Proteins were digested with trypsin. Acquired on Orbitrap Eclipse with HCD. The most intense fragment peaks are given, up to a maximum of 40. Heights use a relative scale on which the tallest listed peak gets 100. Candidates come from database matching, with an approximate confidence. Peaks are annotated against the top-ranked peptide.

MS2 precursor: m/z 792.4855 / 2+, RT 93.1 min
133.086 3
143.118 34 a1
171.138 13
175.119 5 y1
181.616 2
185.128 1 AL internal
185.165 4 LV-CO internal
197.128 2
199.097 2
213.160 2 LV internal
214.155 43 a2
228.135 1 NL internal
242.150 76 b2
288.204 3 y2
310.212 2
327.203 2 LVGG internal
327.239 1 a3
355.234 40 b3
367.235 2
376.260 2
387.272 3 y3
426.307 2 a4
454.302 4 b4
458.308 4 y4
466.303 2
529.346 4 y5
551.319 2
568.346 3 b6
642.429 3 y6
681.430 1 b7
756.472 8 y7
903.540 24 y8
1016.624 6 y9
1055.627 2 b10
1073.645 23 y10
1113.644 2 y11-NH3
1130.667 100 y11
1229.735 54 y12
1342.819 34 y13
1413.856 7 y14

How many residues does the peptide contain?
It has 15 residues.

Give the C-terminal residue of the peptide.
R (arginine).

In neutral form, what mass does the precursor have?
1582.956 Da = 2 × (m/z − 1.00728).

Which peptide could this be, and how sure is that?
(cam)-LALVGGIFNLAAVLR
Match confidence: highly likely
Also possible: n/a

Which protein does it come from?
Fatty acid synthase (FASN1, B7Z001), residues 1991 to 2005 (other genes whose proteins hold it: 1).

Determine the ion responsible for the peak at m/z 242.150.
For m/z 242.150, the assignment is b2: the first 2 residues (LA), charge 1+.

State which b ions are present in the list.
b2, b3, b4, b6, b7 and b10.